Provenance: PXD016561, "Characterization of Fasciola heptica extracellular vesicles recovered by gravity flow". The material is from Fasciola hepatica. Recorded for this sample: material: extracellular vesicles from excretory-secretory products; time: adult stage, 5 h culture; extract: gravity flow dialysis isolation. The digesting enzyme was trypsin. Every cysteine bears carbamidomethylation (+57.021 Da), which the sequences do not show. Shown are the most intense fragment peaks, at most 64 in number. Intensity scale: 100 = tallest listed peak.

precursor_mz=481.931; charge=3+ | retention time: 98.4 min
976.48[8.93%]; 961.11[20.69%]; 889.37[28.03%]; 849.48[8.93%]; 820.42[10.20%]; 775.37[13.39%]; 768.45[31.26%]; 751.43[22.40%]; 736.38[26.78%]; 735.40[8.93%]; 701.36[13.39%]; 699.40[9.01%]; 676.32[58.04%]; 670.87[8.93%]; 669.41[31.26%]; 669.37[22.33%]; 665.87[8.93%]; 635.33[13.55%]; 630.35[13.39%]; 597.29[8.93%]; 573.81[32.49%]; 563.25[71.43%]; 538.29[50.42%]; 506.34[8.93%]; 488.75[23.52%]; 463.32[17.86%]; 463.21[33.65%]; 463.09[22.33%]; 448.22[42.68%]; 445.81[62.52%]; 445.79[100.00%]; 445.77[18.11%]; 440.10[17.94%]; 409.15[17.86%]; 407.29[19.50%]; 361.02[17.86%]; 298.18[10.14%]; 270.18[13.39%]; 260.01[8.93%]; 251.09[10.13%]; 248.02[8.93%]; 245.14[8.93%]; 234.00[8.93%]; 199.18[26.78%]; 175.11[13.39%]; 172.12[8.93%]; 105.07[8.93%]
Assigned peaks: 820.42 -> y_7; 488.75 -> y_9^2; 538.29 -> y_10^2; 573.81 -> y_11^2; 630.35 -> y_12^2; 665.87 -> y_13^2; 298.18 -> b_3; 635.33 -> b_13^2; 270.18 -> a_3
ID: [Acetyl]-AALAVGVSDLSDKR
Probability: 99%
Mods: acetylation on the N-terminus | Share of listed intensity explained: 17% | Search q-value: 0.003 | Precursor neutral mass: 1442.771 Da | Residues whose order the peaks leave open: G6-V7, S8-K13